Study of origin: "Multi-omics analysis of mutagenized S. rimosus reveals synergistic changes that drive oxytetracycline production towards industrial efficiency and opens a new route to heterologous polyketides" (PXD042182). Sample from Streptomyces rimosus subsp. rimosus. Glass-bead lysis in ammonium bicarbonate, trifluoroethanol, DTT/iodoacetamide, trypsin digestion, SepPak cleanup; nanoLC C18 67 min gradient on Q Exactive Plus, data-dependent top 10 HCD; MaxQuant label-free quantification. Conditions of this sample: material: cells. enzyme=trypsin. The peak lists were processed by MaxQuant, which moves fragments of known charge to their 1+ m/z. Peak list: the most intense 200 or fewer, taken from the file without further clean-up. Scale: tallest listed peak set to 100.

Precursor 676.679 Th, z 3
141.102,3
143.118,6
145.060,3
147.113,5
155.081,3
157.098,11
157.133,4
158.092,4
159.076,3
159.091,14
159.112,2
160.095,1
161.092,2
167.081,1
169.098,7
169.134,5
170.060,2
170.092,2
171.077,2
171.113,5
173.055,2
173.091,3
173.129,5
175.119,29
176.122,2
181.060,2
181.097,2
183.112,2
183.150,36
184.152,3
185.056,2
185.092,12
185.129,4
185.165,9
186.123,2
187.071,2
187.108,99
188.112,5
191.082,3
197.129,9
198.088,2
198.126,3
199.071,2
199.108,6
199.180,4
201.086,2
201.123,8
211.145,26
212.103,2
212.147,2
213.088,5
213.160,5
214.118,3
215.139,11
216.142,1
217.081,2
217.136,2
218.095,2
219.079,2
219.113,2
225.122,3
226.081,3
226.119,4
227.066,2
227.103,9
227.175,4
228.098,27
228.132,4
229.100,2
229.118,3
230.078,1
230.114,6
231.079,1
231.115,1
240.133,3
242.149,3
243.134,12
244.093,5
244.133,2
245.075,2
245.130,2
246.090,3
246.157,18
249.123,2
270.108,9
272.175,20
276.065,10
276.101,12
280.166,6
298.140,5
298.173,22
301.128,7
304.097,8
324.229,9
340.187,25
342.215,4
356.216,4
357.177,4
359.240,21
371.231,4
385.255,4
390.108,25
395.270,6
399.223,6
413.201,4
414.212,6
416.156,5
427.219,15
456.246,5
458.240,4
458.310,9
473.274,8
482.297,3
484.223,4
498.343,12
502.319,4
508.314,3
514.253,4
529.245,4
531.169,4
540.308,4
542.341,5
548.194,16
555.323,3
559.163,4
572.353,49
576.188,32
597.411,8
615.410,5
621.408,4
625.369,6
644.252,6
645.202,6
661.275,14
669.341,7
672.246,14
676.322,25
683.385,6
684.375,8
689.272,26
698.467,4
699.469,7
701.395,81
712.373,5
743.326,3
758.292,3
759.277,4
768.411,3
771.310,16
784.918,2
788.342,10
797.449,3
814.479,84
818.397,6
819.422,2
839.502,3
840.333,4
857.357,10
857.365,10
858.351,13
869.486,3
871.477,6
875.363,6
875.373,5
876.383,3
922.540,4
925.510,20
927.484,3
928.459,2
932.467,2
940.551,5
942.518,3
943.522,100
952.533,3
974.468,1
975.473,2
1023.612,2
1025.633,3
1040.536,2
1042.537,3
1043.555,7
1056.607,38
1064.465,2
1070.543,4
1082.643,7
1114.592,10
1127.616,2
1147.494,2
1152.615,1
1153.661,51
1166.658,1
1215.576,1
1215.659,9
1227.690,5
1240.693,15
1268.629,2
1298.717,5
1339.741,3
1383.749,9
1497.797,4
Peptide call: C(cam)DNWLVSPLEIENVLAR
ID confidence: 99%
Mods: carbamidomethylation on C1; Elemental formula: C89H142N24O28S; Calculated mass: 2027.0146 Da; Intensity explained: 64%; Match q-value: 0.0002; Protein match: Long-chain-fatty-acid--CoA ligase (lcfB1, A0ABY3YSN3); Taxon: Streptomyces rimosus; Measured neutral mass: 2027.015 Da
Peak assignments: {"175.119": "y1 +R", "246.157": "y2 +A", "359.240": "y3 +L", "458.310": "y4 +V", "572.353": "y5 +N", "701.395": "y6 +E", "814.479": "y7 +I", "943.522": "y8 +E", "1056.607": "y9 +L", "1153.661": "y10 +P", "1240.693": "y11 +S", "276.065": "b2 +C(cam)D", "390.108": "b3 +N", "576.188": "b4 +W", "689.272": "b5 +L", "788.342": "b6 +V", "875.373": "b7 +S", "158.092": "y1-NH3", "342.215": "y3-NH3", "555.323": "y5-NH3", "683.385": "y6-H2O", "684.375": "y6-NH3", "797.449": "y7-NH3", "925.510": "y8-H2O", "559.163": "b4-NH3", "672.246": "b5-NH3", "771.310": "b6-NH3", "857.365": "b7-H2O", "858.351": "b7-NH3", "548.194": "a4", "661.275": "a5", "157.098": "SP-CO internal", "157.133": "LA-CO internal", "159.112": "VS-CO internal", "167.081": "SP-H2O internal", "169.098": "VS-H2O internal", "183.150": "PL-CO internal", "185.092": "SP internal", "185.129": "LA internal", "185.165": "LV-CO internal", "186.123": "NV-CO internal", "187.108": "VS internal", "211.145": "PL internal", "213.160": "LV internal", "214.118": "NV internal", "215.139": "LE-CO internal", "225.122": "LE-H2O internal", "226.081": "EN-H2O internal", "230.078": "DN internal", "243.134": "LE internal", "244.093": "EN internal", "301.128": "NW internal", "340.187": "PLE internal", "356.216": "LEI internal", "357.177": "IEN internal", "414.212": "NWL internal", "416.156": "DNW internal", "427.219": "SPLE internal", "456.246": "IENV internal", "529.245": "DNWL internal", "159.091": "imm(W)", "160.095": "imm(W) M+1", "176.122": "y1 M+1", "184.152": "PL-CO internal M+1", "188.112": "VS internal M+1", "212.147": "PL internal M+1", "216.142": "LE-CO internal M+1", "876.383": "b7 M+1"}